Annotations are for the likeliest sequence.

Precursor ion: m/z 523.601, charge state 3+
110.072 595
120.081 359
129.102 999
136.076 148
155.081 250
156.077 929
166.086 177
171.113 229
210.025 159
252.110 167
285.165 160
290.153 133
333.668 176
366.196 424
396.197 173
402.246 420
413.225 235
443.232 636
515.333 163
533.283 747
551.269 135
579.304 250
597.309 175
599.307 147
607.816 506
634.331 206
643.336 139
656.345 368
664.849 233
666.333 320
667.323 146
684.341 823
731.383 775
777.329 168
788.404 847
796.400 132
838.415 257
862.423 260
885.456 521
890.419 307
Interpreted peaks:
166.086 → y(1) +F
533.283 → y(4) +PRN
634.331 → y(5) +T
731.383 → y(6) +P
366.196 → y(6)^2
788.404 → y(7) +G
885.456 → y(8) +P
443.232 → y(8)^2
285.165 → b(2) +QR
413.225 → b(3) +Q
597.309 → b(5) +PS
684.341 → b(6) +S
838.415 → b(8) +PG
396.197 → b(3)-NH3
579.304 → b(5)-H2O
290.153 → b(5)-H2O^2
666.333 → b(6)-H2O
333.668 → b(6)-H2O^2
656.345 → a(6)
155.081 → int. PG
120.081 → imm(F)
Best match: QRQPSSPGPTPRNF
Probability correct: 0.99
Share of listed intensity explained: 57%; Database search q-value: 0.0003; Order not fixed by the main ion series: Q1-R2, P4-S5, P11-N13

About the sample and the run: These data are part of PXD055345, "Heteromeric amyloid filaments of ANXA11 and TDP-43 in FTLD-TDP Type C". The sample was prepared from Homo sapiens. The sample: material: prefrontal cortex, sarkosyl-insoluble filament extract; clinical group: FTLD-TDP type C; extract: sarkosyl-insoluble, chymotrypsin digest; fraction: 3. Proteolytic enzyme: chymotrypsin. Spectra were acquired by HCD fragmentation; the instrument was Q Exactive Plus.